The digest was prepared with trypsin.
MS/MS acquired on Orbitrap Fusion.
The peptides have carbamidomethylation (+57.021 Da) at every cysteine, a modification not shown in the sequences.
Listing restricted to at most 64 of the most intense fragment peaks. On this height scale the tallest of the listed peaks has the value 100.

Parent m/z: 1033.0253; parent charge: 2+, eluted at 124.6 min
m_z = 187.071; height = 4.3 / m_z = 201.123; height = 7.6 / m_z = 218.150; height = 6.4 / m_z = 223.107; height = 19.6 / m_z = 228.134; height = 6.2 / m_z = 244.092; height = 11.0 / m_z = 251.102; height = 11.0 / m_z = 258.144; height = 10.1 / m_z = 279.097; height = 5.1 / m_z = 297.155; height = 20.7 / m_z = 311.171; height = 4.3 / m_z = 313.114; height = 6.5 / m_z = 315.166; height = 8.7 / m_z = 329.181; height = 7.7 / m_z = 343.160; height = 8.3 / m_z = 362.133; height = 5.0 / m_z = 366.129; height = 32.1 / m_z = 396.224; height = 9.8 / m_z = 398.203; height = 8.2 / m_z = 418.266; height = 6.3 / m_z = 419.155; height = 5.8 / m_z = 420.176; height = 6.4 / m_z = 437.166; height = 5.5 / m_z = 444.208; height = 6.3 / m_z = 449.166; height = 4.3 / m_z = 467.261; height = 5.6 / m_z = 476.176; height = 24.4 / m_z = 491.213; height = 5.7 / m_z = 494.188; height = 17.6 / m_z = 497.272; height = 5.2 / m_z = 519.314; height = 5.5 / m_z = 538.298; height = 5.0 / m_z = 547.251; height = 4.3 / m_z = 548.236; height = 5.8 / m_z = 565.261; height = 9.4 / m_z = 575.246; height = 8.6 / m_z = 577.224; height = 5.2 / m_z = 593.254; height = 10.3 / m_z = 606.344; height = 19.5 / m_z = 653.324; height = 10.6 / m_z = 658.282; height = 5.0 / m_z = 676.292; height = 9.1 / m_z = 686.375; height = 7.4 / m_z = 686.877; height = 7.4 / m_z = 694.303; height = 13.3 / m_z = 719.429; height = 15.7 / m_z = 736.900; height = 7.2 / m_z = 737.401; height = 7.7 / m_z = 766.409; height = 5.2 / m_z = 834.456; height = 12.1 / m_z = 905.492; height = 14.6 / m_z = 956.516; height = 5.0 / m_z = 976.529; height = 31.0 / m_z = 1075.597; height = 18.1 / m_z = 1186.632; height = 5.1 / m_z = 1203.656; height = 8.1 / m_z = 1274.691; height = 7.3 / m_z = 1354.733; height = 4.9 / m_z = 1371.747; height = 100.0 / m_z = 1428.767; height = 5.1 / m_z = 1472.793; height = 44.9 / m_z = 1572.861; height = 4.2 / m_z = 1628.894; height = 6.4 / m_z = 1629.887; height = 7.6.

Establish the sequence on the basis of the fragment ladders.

The precursor is at m/z 1033.0253, its charge is 2+, and its neutral mass is 2064.036 Da.

y-ion ladder, read starting at the C-terminus, from H2O plus a proton (19.018):
y2 218.150: +199.132 = a gap (could be A + K, in either order)
y4 418.266: +200.116 = a gap (could be L/I + S, or T + V, in either order)
y5 519.314: +101.048 = T
y6 606.344: +87.030 = S
y7 719.429: +113.085 = L/I
y8 834.456: +115.027 = D
y9 905.492: +71.036 = A
y10 976.529: +71.037 = A
y11 1075.597: +99.068 = V
y12 1203.656: +128.059 = Q
y13 1274.691: +71.035 = A
y14 1371.747: +97.056 = P
y15 1472.793: +101.046 = T
y ion 1628.894: +156.101 = a gap (could be R, or G + V, in either order)
From the end of the y ladder to the whole peptide (MH+): 436.15 = a gap, left open

Reading the b ions from the N-terminus, with a proton (1.007) as the start:
b2 251.102: +250.095 = a gap (could be S + Y, in either order)
b3 366.129: +115.027 = D
b4 437.166: +71.037 = A
b5 494.188: +57.022 = G
b6 593.254: +99.066 = V
b7 694.303: +101.049 = T

So far the sequence reads {250.095}DAGVTPAQVAADLST{200.116}{199.132}, with masses in place of the unread parts. I and L are not distinguished.

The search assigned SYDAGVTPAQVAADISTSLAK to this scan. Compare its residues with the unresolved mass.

The gap of 250.095 is SY, calculated 250.095.
The gap of 200.116 is SL, calculated 200.116.
The gap of 199.132 is AK, calculated 199.132.
The whole peptide comes to 2064.038 Da, against 2064.036 measured.

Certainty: 99%
Assignments: y2 (218.150) | y4 (418.266) | y5 (519.314) | y6 (606.344) | y7 (719.429) | y8 (834.456) | y9 (905.492) | y10 (976.529) | y11 (1075.597) | y11^2 (538.298) | y12 (1203.656) | y13 (1274.691) | y14 (1371.747) | y14^2 (686.375) | y15 (1472.793) | y15^2 (736.900) | y17 (1628.894) | b2 (251.102) | b3 (366.129) | b4 (437.166) | b5 (494.188) | b6 (593.254) | b7 (694.303) | y2-17 (201.123) | y12-17 (1186.632) | b4-18 (419.155) | b5-18 (476.176) | b6-18 (575.246) | b7-18 (676.292) | a2 (223.107) | a6 (565.261) | int. DA (187.071) | int. QV (228.134) | int. DAG (244.092) | int. GVT (258.144) | int. YD (279.097) | int. PAQ (297.155) | int. AGVT (329.181) | int. DAGV (343.160) | int. PAQV (396.224) | int. TPAQ (398.203) | int. PAQVA (467.261) | y14^2 M+1 (686.877) | y15^2 M+1 (737.401) | y17 M+1 (1629.887)